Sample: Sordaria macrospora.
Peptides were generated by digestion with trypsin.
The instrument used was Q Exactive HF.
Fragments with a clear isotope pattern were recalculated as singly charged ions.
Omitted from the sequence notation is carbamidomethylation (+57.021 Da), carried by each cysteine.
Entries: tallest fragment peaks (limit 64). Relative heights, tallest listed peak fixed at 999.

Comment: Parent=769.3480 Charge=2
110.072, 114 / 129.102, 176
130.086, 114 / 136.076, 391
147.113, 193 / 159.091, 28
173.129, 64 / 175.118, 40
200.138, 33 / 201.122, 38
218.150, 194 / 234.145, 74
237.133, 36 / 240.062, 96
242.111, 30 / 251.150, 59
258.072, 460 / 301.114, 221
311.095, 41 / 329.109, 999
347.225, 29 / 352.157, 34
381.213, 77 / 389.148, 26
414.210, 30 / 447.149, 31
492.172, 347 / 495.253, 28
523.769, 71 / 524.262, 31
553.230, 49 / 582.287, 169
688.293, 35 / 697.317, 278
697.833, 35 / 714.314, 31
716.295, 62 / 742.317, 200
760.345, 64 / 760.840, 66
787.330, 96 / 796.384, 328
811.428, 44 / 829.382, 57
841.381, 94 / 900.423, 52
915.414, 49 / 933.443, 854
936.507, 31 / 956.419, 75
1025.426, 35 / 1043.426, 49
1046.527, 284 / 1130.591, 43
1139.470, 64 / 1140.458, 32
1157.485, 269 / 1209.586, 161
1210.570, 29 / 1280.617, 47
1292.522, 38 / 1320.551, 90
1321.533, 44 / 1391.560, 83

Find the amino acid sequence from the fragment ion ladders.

The precursor ion at m/z 769.3480 carries charge 2+, so its neutral mass is 1536.681 Da.

Beginning at water plus a proton (19.018), read the y ions from the C-terminus:
y1 147.113: +128.095 = K
y2 218.150: +71.037 = A
y3 381.213: +163.063 = Y
y4 495.253: +114.040 = N
y5 582.287: +87.034 = S
y6 697.317: +115.030 = D
y7 796.384: +99.067 = V
y8 933.443: +137.059 = H
y9 1046.527: +113.084 = L/I
y10 1209.586: +163.059 = Y
y11 1280.617: +71.031 = A
Interval from the last y ion to the full peptide (MH+): 257.07 = a gap that may be C(+57.02) + P (this step gives no order)

The b series is read from the N-terminus and starts from a proton (1.007):
b2 258.072: +257.065 = a gap that may be C(+57.02) + P (this step gives no order)
b3 329.109: +71.037 = A
b4 492.172: +163.063 = Y
b6 742.317: +250.145 = a gap that may be H + L/I (this step gives no order)
b7 841.381: +99.064 = V
b8 956.419: +115.038 = D
b10 1157.485: +201.066 = a gap that may be N + S (this step gives no order)
b11 1320.551: +163.066 = Y
From: last b ion; to: whole peptide (MH+ - H2O); difference: 199.13 = a gap that may be A + K (this step gives no order)

The steps fix (257.065 Da)AYLHVDSNYAK, where a mass stands for residues that they leave open. Each L may be isoleucine.

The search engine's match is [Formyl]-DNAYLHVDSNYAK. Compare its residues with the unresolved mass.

[Formyl]-DN accounts for the 257.065 gap (calc. 257.065).
Peptide mass: 1536.684 Da (calculated).

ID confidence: strong
Fragment ions:
ion	m/z
b3	329.11
y8	933.44
b2	258.07
imm(Y)	136.08
b4	492.17
y7	796.38
y9	1046.53
y6	697.32
b10	1157.49
a3	301.11
b6	742.32
y2	218.15
y1	147.11
y1-H2O	129.10
y5	582.29
y10	1209.59
imm(H)	110.07
y1-NH3	130.09
b2-H2O	240.06
b7	841.38
b11	1320.55
y3	381.21
b8	956.42
y9 2+	523.77
parent-NH3 2+	760.84
parent-H2O 2+	760.35
b10-H2O	1139.47
LH internal	251.15
y11	1280.62
b3-H2O	311.10
y2-NH3	201.12
HV internal	237.13
b9-H2O	1025.43
y12 2+	697.83
y2-H2O	200.14
b10-NH3	1140.46
y4	495.25